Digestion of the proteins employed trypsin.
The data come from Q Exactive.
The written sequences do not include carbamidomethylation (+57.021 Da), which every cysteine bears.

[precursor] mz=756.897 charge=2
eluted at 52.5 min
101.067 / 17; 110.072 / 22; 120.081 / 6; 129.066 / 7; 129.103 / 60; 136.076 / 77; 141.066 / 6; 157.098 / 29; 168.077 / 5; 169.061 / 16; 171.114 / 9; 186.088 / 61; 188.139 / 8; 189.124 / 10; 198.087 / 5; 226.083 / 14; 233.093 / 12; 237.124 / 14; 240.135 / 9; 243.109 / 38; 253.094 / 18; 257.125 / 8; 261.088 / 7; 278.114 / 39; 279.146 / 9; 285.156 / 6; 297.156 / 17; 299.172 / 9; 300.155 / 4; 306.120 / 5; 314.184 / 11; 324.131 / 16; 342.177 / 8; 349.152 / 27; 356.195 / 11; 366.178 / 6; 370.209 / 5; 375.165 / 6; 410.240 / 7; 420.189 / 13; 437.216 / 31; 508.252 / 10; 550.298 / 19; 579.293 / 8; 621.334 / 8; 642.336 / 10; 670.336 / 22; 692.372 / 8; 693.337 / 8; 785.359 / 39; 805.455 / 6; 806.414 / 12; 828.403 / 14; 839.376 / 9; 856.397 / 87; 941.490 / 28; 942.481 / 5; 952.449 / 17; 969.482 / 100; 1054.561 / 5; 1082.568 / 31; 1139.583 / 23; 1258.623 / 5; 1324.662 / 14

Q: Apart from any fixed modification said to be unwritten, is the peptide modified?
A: No, none.

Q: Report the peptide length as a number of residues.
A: Peptide length = 15 residues.

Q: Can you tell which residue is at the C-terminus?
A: Alanine (A).

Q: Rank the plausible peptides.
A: YNAALHDALLGQGVA (prob. 99%)

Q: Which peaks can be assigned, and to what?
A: imm H at 110.072, int(GV-CO) at 129.103, imm Y at 136.076, int(GV) at 157.098, y2-H2O at 171.114, int(NA) at 186.088, y2 at 189.124, int(GQG) at 243.109, int(HD) at 253.094, int(NAA) at 257.125, b2-NH3 at 261.088, b2 at 278.114, int(QGV) at 285.156, int(LGQ) at 299.172, int(DAL) at 300.155, int(HDA) at 324.131, int(GQGV) at 342.177, b3 at 349.152, y4-H2O at 356.195, int(LHD) at 366.178, int(NAAL) at 370.209, b4 at 420.189, int(ALHD) at 437.216, a6 at 642.336, b6 at 670.336, b7 at 785.359, a8 at 828.403, b8-NH3 at 839.376, b8 at 856.397, a9 at 941.490, b9-NH3 at 952.449, b9 at 969.482, b10 at 1082.568, b11 at 1139.583, b13 at 1324.662

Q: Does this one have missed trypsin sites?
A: Missed cleavages: none.

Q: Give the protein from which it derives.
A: P13 family porin (FUT82_05995, A0AAE6M8G7, Treponema phagedenis), residues 172 to 186; the same sequence is also encoded elsewhere (other genes: 1).

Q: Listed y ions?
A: y2.

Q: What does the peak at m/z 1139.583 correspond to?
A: The peak at m/z 1139.583 is the ion b11, which here means the first 11 residues (YNAALHDALLG), charge 1+.